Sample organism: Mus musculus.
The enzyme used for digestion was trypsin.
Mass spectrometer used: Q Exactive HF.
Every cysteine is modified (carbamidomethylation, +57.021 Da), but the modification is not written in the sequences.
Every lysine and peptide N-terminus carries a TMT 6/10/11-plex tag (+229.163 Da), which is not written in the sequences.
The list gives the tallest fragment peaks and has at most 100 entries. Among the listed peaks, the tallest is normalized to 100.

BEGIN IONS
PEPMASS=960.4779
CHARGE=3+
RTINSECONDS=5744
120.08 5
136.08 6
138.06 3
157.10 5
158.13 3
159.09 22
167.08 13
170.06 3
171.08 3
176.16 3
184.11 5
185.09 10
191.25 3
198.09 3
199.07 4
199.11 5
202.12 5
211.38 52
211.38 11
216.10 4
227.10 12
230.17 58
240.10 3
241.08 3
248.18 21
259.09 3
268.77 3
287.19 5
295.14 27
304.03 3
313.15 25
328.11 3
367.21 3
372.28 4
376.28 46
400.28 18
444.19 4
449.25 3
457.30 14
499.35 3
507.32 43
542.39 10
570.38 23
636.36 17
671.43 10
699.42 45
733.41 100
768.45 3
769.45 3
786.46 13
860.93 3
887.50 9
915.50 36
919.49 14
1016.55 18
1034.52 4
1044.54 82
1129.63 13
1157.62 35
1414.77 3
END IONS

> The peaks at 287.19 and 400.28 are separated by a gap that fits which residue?
Difference 113.09, in line with leucine or isoleucine (L/I) (residue mass 113.08).

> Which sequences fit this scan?
1. GLGLESEELPSQMSSADWPEMK, probability 99%

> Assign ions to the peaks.
157.10 is int. PS-CO, 159.09 is imm(W), 167.08 is int. PS-H2O, 185.09 is int. PS, 198.09 is int. SQ-H2O, 199.11 is int. PE-CO, 216.10 is int. SQ, 227.10 is int. PE, 230.17 is intact tag, 241.08 is int. EE-H2O, 259.09 is int. EE, 287.19 is b1, 295.14 is int. PSQ-H2O, 313.15 is int. PSQ, 367.21 is y4(2+), 372.28 is a2, 376.28 is y1, 400.28 is b2, 444.19 is int. PSQM, 457.30 is b3, 507.32 is y2, 542.39 is a4, 570.38 is b4, 636.36 is y3, 671.43 is a5, 699.42 is b5, 733.41 is y4, 768.45 is b6-H2O, 786.46 is b6, 887.50 is a7, 915.50 is b7, 919.49 is y5, 1016.55 is a8, 1034.52 is y6, 1044.54 is b8, 1129.63 is a9, 1157.62 is b9

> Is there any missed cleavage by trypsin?
None were missed.

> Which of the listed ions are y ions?
y1, y2, y3, y4, y5 and y6.